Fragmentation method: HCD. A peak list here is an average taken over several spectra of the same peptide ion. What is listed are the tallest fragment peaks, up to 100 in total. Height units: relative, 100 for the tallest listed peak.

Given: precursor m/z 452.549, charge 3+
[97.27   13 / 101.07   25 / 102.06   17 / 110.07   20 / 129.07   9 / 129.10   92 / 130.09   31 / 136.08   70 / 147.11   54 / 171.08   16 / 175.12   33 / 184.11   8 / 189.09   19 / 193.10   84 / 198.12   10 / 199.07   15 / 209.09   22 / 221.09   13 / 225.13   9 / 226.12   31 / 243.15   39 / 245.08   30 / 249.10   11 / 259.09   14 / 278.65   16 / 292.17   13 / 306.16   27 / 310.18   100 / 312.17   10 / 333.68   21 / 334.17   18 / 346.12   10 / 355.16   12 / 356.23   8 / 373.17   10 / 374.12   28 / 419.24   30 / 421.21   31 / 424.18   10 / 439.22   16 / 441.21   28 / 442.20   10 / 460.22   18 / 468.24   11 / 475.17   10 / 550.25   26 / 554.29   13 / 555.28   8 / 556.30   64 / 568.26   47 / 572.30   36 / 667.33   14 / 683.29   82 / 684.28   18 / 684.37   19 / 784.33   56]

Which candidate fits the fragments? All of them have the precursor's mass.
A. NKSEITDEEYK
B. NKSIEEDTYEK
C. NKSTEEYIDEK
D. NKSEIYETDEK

A, peptide NKSEITDEEYK. Matched b and y ion counts: 8 for A, 5 for B, 4 for C and 4 for D.

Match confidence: near certain, 99%
Matched peaks: {"147.11": "y1", "310.18": "y2", "439.22": "y3", "568.26": "y4", "683.29": "y5", "784.33": "y6", "243.15": "b2", "572.30": "b5", "129.10": "y1-H2O", "130.09": "y1-NH3", "292.17": "y2-H2O", "421.21": "y3-H2O", "550.25": "y4-H2O", "225.13": "b2-H2O", "226.12": "b2-NH3", "312.17": "b3-H2O", "441.21": "b4-H2O", "442.20": "b4-NH3", "554.29": "b5-H2O", "555.28": "b5-NH3", "245.08": "internal DE", "259.09": "internal EE", "346.12": "internal TDE", "374.12": "internal DEE", "475.17": "internal TDEE", "102.06": "immonium E", "136.08": "immonium Y", "684.28": "y5 iso1"}